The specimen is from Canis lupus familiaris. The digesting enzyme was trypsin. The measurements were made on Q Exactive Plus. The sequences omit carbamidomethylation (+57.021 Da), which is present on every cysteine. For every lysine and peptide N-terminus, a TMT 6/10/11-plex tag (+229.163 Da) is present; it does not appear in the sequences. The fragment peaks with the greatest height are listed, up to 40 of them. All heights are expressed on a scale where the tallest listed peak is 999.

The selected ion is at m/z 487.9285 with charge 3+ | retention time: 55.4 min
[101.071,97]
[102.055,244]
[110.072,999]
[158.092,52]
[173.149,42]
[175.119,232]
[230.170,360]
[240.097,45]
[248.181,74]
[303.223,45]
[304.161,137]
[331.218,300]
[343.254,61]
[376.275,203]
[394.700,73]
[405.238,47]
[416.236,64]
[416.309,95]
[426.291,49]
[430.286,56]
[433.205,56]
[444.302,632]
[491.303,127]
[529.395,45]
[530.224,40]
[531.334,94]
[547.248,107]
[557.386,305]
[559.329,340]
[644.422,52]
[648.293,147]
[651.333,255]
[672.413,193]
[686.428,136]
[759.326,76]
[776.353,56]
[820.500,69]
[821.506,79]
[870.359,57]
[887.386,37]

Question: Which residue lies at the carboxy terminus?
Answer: It is arginine (R).

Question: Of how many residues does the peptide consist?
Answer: Length: 10 residues.

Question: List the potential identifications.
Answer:
1) TLIEQTNEER (0.99)

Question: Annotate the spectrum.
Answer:
b2	444.302
intact tag	230.170
b3	557.386
b1	331.218
immonium E	102.055
y1	175.119
y5	648.293
y2	304.161
b4	686.428
y4	547.248
immonium Q	101.071
a2	416.309
y6-NH3	759.326
y3	433.205
y6	776.353
y1-NH3	158.092
b2-H2O	426.291
a1	303.223
a3	529.395
y4-NH3	530.224
y7-H2O	887.386

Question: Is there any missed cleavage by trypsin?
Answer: Zero.

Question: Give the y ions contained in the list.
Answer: y1, y2, y3, y4, y5 and y6.

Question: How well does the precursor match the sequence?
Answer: Using the theoretical m/z of 487.9297, one obtains an error of -2.5 ppm.

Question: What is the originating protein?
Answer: Clusterin (CLU, P25473), residues 58 to 67.